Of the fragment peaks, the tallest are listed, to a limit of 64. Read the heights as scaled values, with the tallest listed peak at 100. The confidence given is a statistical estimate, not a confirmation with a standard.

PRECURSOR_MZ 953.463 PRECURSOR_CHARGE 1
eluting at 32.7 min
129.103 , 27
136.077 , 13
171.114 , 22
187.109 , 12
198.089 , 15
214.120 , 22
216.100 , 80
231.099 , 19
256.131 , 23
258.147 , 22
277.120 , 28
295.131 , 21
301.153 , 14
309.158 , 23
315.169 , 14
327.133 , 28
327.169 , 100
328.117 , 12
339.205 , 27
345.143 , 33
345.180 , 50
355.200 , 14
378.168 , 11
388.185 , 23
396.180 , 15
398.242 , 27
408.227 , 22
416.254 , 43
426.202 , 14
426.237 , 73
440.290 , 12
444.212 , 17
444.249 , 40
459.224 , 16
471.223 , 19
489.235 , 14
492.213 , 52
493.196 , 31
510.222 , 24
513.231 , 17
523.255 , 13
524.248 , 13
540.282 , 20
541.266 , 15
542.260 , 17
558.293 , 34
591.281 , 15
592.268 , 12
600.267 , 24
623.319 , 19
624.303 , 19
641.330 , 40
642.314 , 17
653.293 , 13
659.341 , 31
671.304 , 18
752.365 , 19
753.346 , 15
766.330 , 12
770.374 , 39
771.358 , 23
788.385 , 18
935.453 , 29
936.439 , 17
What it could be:
  VASSVNTEF, very strong
Molecular formula: C41H64N10O16; Calculated monoisotopic mass: 952.4502 Da; Cleavages seen: 7 of 8; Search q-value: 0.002; Protein match: E3 ubiquitin-protein ligase TM129 (TMEM129, A0AVI4); Protein positions: 141-149; Taxon: Homo sapiens; Precursor neutral mass: 952.456 Da
Annotation:
129.103 , 27 ?
136.077 , 13 ?
171.114 , 22 b2
187.109 , 12 internal-SV
198.089 , 15 internal-NT-18
214.120 , 22 internal-VN
216.100 , 80 internal-NT
231.099 , 19 internal-TE
256.131 , 23 ?
258.147 , 22 b3
277.120 , 28 y2-18
295.131 , 21 y2
301.153 , 14 internal-SVN
309.158 , 23 ?
315.169 , 14 internal-VNT
327.133 , 28 internal-NTE-18
327.169 , 100 b4-18
328.117 , 12 ?
339.205 , 27 ?
345.143 , 33 internal-NTE
345.180 , 50 b4
355.200 , 14 ?
378.168 , 11 y3-18
388.185 , 23 internal-SSVN
396.180 , 15 y3
398.242 , 27 ?
408.227 , 22 ?
416.254 , 43 a5
426.202 , 14 ?
426.237 , 73 b5-18
440.290 , 12 ?
444.212 , 17 internal-VNTE
444.249 , 40 b5
459.224 , 16 ?
471.223 , 19 ?
489.235 , 14 ?
492.213 , 52 y4-18
493.196 , 31 y4-17
510.222 , 24 y4
513.231 , 17 ?
523.255 , 13 ?
524.248 , 13 ?
540.282 , 20 b6-18
541.266 , 15 b6-17
542.260 , 17 ?
558.293 , 34 b6
591.281 , 15 y5-18
592.268 , 12 y5-17
600.267 , 24 ?
623.319 , 19 ?
624.303 , 19 ?
641.330 , 40 b7-18
642.314 , 17 b7-17
653.293 , 13 ?
659.341 , 31 b7
671.304 , 18 ?
752.365 , 19 ?
753.346 , 15 ?
766.330 , 12 y7-17
770.374 , 39 b8-18
771.358 , 23 b8-17
788.385 , 18 b8
935.453 , 29 precursor-18
936.439 , 17 precursor-17

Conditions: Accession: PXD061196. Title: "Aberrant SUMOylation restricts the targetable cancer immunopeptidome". Biological source: Homo sapiens. Conditions of this sample: strain: Karpas-1106P; material: cells (cell line); health: primary mediastinal large B-cell lymphoma; extract: HLA class-I bound peptides (W6/32 immunopurification). Was there a digestion step? No, the peptides were measured without protease treatment. Spectra were recorded on Q Exactive using HCD fragmentation.